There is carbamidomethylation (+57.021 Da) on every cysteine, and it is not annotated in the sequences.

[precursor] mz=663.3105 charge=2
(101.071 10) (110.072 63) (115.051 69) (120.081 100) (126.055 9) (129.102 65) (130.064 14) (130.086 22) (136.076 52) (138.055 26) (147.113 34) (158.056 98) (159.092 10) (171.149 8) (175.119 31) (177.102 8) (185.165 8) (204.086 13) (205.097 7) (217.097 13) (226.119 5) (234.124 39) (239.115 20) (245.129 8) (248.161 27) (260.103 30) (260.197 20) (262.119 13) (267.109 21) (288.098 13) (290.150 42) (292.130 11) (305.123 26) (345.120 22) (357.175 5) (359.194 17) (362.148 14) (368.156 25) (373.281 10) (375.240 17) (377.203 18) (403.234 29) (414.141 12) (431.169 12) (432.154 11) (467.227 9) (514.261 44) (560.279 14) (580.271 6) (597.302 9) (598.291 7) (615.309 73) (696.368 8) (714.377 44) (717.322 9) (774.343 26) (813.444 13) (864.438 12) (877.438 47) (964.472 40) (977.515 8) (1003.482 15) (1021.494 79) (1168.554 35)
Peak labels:
| m/z | ion |
|---|---|
| 147.113 | y1 +K |
| 248.161 | y2 +T |
| 377.203 | y3 +E |
| 514.261 | y4 +H |
| 615.309 | y5 +T |
| 714.377 | y6 +V |
| 877.438 | y7 +Y |
| 964.472 | y8 +S |
| 1021.494 | y9 +G |
| 1168.554 | y10 +F |
| 158.056 | b1 +[+43.0058]-N |
| 305.123 | b2 +F |
| 362.148 | b3 +G |
| 129.102 | y1-H2O |
| 130.086 | y1-NH3 |
| 359.194 | y3-H2O |
| 597.302 | y5-H2O |
| 696.368 | y6-H2O |
| 1003.482 | y9-H2O |
| 288.098 | b2-NH3 |
| 345.120 | b3-NH3 |
| 431.169 | b4-H2O |
| 432.154 | b4-NH3 |
| 177.102 | internal-FG-CO |
| 205.097 | internal-FG |
| 239.115 | internal-TH |
| 267.109 | internal-HE |
| 292.130 | internal-FGS |
| 368.156 | internal-THE |
| 467.227 | internal-VTHE |
| 110.072 | immonium H |
| 120.081 | immonium F |
| 136.076 | immonium Y |
Proposed peptides:
#1 [+43.0058]-NFGSYVTHETK | good
Mods: carbamylation on the N-terminus; Formula: C58H84N16O20; Calculated mass: 1324.6048 Da; Error: +1.3 ppm; Bonds covered: 10 of 10; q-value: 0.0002

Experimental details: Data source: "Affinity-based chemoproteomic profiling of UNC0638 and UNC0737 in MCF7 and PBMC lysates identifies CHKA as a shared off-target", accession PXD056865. Sample: Homo sapiens. Sample details: strain: MCF7; material: whole cell lysate; extract: affinity pull-down on immobilised UNC0965 (biotinylated UNC0638). The peptides result from digestion with trypsin. The mass spectrometer was Q Exactive. Multiply charged fragments may be listed at their singly charged m/z, since the data were charge-deconvoluted.